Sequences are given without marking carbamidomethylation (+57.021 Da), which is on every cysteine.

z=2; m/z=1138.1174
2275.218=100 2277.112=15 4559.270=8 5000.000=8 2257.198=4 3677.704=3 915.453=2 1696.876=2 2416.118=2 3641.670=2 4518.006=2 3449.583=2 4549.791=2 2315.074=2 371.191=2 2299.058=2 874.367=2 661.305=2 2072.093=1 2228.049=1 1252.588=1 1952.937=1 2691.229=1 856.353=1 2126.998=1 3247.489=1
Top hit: TLGHDHPAVAATLNNLAVLYGK - tentative, 60%
Measured neutral mass: 2274.220 Da
Peak annotations: 661.305 is b6; 1696.876 is b17; 2072.093 is b20; 2275.218 is precursor

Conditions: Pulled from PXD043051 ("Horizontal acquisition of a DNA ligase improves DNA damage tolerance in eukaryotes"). organism=Adineta vaga. Sample conditions: material: whole animal soluble protein extract. Digest: trypsin. Instrument of acquisition: timsTOF Pro.